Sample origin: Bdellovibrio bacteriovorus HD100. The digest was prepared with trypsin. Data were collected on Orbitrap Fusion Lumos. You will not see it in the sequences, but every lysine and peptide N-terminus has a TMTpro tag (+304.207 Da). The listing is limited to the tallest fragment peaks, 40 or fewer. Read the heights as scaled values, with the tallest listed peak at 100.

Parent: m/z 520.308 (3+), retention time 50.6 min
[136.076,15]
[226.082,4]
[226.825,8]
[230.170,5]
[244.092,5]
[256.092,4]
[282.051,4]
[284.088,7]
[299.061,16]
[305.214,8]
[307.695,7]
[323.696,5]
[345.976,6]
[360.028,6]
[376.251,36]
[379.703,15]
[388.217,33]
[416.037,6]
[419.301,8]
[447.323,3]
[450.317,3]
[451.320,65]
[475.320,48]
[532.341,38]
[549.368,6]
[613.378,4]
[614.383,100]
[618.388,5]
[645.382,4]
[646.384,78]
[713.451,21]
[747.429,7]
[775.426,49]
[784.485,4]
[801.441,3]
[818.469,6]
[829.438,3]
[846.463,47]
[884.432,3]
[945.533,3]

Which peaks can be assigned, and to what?
451.320 = y1 +K, 614.383 = y2 +Y, 307.695 = y2^2+, 713.451 = y3 +V, 784.485 = y4 +A, 376.251 = b1 +A, 475.320 = b2 +V, 532.341 = b3 +G, 646.384 = b4 +N, 775.426 = b5 +E, 846.463 = b6 +A, 945.533 = b7 +V, 829.438 = b6-17, 447.323 = a2, 618.388 = a4, 747.429 = a5, 818.469 = a6, 226.082 = internal NE-18, 244.092 = internal NE, 136.076 = immonium Y, 305.214 = whole tag

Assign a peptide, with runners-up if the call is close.
AVGNEAVYK (secure, 99%)

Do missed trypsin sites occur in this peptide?
None.